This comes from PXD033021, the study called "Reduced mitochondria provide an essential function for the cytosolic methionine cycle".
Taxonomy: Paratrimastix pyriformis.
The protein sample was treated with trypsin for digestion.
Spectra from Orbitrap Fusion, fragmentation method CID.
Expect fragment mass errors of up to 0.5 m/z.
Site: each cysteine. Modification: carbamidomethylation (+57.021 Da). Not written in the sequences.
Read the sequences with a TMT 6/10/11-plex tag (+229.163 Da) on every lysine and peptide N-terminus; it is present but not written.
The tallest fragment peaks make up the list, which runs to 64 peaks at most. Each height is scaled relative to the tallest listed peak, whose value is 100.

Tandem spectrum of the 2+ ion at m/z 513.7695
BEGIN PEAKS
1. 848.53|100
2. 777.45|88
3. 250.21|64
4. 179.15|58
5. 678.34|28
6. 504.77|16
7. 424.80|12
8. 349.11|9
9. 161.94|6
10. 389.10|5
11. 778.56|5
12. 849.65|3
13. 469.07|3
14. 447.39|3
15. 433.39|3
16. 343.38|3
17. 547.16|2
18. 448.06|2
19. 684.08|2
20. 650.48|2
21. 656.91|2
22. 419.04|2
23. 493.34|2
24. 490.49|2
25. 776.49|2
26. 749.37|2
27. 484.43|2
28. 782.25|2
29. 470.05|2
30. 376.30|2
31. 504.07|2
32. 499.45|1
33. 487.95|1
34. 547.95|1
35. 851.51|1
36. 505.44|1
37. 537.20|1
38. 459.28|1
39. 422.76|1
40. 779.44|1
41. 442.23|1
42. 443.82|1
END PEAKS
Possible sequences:
  LFGMVAC - near certain, 99%
Mods: only the fixed ones; Calculated monoisotopic mass: 1025.5241 Da; Precursor mass error: +0.3 ppm; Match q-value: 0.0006; Source protein: Coenzyme A disulfide reductase (PAPYR_10563, A0ABQ8U5N0); Protein positions: 395-401; Observed mass: 1025.524 Da; Cleavage: one end was not made by the enzyme
Annotated peaks: y1-17 at 161.94, y1 at 179.15, y2 at 250.21, b1 at 343.38, y3 at 349.11, p-18^2 at 504.77, b3 at 547.16, b4 at 678.34, b5 at 777.45, b5 iso1 at 778.56, b6 at 848.53, b6 iso1 at 849.65